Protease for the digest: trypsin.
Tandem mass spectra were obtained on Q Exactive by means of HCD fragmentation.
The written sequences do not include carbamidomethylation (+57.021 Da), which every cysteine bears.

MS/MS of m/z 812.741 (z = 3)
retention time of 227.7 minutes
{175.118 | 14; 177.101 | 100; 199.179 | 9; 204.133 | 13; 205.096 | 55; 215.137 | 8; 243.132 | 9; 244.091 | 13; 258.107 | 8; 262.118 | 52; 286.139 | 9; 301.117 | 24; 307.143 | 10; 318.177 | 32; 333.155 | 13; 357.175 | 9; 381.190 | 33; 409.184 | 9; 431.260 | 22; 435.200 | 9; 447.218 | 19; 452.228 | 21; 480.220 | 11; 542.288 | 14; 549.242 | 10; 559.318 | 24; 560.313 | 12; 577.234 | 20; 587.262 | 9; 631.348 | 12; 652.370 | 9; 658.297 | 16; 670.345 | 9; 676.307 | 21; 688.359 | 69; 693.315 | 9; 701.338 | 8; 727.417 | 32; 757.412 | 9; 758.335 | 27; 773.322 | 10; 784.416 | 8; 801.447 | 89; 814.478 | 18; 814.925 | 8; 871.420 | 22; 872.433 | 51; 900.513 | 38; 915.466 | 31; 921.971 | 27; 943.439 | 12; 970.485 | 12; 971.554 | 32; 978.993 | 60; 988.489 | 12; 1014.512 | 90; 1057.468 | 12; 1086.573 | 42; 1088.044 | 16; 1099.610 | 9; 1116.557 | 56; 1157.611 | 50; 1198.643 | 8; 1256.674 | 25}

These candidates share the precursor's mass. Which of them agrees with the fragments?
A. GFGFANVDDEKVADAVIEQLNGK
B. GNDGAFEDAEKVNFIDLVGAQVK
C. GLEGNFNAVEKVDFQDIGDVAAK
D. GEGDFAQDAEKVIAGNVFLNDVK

Final answer: A, GFGFANVDDEKVADAVIEQLNGK. b and y ions with a match: 23 for A, 0 for B, 2 for C and 2 for D.

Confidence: 0.99
Peak labels: 177.101 -> a2, 204.133 -> y2, 205.096 -> b2, 215.137 -> int. IE-CO, 243.132 -> int. IE, 258.107 -> int. EQ, 262.118 -> b3, 286.139 -> int. VAD, 318.177 -> y3, 333.155 -> int. FAN, 357.175 -> int. VADA, 381.190 -> a4, 409.184 -> b4, 431.260 -> y4, 452.228 -> a5, 480.220 -> b5, 542.288 -> y5-NH3, 559.318 -> y5, 577.234 -> b6-NH3, 670.345 -> y6-H2O, 676.307 -> b7-NH3, 688.359 -> y6, 757.412 -> y14²⁺, 784.416 -> y7-NH3, 801.447 -> y7, 814.925 -> y15²⁺, 872.433 -> y16²⁺, 900.513 -> y8, 921.971 -> y17²⁺, 970.485 -> y18-NH3²⁺, 971.554 -> y9, 978.993 -> y18²⁺, 1014.512 -> y19²⁺, 1086.573 -> y10, 1088.044 -> y20²⁺, 1116.557 -> y21²⁺, 1157.611 -> y11, 1256.674 -> y12